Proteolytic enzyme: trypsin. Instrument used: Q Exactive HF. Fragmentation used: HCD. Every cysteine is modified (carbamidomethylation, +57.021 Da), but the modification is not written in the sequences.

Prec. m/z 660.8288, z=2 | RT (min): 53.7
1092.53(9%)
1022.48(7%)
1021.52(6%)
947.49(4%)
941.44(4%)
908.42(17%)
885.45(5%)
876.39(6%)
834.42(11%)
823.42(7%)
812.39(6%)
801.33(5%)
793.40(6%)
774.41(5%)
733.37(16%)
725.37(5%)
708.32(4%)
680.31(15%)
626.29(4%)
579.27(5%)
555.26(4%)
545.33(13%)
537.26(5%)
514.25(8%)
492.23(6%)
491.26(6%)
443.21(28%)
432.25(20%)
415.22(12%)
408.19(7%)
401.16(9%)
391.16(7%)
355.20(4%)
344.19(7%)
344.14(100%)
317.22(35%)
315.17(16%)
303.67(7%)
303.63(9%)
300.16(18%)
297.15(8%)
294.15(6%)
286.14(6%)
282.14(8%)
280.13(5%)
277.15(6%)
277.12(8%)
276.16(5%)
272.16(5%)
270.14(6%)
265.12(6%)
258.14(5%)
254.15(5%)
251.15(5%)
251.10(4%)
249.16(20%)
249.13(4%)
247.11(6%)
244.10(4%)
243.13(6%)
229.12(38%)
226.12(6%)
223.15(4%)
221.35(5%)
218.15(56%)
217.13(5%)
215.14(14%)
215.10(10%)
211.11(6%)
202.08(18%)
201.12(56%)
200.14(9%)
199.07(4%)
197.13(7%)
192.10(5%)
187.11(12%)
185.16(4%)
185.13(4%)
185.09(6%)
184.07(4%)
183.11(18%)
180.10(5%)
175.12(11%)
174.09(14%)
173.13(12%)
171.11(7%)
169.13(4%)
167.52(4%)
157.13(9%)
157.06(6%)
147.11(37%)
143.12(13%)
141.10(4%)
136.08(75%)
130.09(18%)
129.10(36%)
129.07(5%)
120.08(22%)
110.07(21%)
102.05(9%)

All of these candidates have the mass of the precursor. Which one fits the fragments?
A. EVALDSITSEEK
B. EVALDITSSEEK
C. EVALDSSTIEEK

B, i.e. EVALDITSSEEK. Matched fragment ions of the b and y series: 9 for A, 11 for B and 8 for C.

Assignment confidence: 0.99
Peak identities: a1 at 102.05, y1-H2O at 129.10, y1-NH3 at 130.09, y1 at 147.11, a2 at 201.12, b2-H2O at 211.11, b2 at 229.12, y2-H2O at 258.14, a3 at 272.16, y2 at 276.16, b3-H2O at 282.14, b3 at 300.16, y4 at 492.23, y5 at 579.27, y6 at 680.31, y7 at 793.40, y8 at 908.42, y9 at 1021.52, y10 at 1092.53